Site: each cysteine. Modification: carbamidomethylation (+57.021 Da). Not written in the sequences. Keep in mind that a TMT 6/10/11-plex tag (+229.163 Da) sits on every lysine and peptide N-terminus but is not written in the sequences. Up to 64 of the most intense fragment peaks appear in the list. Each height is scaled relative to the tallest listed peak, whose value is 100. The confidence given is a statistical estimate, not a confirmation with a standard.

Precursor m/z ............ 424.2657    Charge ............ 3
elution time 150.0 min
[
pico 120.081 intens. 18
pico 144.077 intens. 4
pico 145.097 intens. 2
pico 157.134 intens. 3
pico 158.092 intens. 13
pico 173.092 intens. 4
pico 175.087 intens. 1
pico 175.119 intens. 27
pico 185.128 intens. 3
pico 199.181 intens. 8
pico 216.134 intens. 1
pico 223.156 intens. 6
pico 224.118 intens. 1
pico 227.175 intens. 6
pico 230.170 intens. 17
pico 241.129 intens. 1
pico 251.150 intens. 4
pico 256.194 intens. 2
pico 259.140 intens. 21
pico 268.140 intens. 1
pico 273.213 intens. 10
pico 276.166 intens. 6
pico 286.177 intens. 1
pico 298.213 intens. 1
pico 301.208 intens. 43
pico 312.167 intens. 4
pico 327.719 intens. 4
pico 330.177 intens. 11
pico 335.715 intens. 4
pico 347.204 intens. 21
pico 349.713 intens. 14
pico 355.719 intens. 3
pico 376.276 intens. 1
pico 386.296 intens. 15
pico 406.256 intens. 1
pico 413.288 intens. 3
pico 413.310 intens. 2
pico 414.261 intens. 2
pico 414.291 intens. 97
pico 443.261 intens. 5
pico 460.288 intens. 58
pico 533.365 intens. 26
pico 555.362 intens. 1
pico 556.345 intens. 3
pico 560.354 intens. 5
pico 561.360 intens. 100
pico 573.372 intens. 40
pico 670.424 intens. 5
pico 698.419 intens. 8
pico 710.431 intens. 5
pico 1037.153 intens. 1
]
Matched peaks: y_1 +R at 175.119; y_2 +T at 276.166; y_3 +A at 347.204; y_4 +L at 460.288; y_5 +L at 573.372; y_6 +H at 710.431; y_6²⁺ at 355.719; b_1 +A at 301.208; b_2 +L at 414.291; b_3 +F at 561.360; b_4 +H at 698.419; b_4²⁺ at 349.713; b_5²⁺ +L at 406.256; y_1-NH3 at 158.092; y_2-NH3 at 259.140; y_3-NH3 at 330.177; y_4-NH3 at 443.261; y_5-H2O at 555.362; y_5-NH3 at 556.345; a_1 at 273.213; a_2 at 386.296; a_3 at 533.365; a_4 at 670.424; internal AT-CO at 145.097; internal LA-CO at 157.134; internal AT at 173.092; internal LA at 185.128; internal LL-CO at 199.181; internal HL-CO at 223.156; internal LL at 227.175; internal HL at 251.150; internal LAT at 286.177; internal LLA at 298.213; imm(F) at 120.081; whole tag at 230.170
Top hit: ALFHLLATR
Confidence in the match: 0.99
Modifications: only the fixed ones
Formula: C57[13C]4H100N15[15N]O13
Monoisotopic mass: 1269.7760 Da
Error: -0.6 ppm
Matched intensity: 94%
Cleavages seen: 8 of 8
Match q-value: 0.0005
Termini: one end was not made by the enzyme
Stretches of unproven order: none

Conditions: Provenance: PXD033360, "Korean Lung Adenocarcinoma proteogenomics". Biological source: Homo sapiens. The proteins had been digested by trypsin. Which instrument and fragmentation? Q Exactive and HCD.